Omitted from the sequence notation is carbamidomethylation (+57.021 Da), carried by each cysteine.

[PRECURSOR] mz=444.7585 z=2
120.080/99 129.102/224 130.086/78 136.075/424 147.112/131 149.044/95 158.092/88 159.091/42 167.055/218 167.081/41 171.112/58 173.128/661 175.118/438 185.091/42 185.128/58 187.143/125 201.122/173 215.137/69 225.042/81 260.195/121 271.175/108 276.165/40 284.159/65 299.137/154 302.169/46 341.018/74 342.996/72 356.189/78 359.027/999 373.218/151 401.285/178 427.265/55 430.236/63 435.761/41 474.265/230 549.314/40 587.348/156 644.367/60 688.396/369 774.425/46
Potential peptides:
1) SLTLTPTR, probability 0.99
Modified residues: none | Molecular formula: C38H69N11O13 | Precursor error: -5.8 ppm | Bond coverage: 6 of 7
Fragment annotation: y1-NH3 (158.092), a2 (173.128), y1 (175.118), internal LT-CO (187.143), b2 (201.122), internal LT (215.137), y2 (276.165), b3-H2O (284.159), b3 (302.169), y3-NH3 (356.189), y3 (373.218), y4 (474.265), y5 (587.348), y6 (688.396)

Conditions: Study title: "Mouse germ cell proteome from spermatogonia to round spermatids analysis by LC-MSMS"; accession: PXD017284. The sample comes from Mus musculus. Recorded for this sample: material: male germ cells; fraction: fraction 4. Enzyme: trypsin. Instrument and fragmentation method: Q Exactive HF, HCD.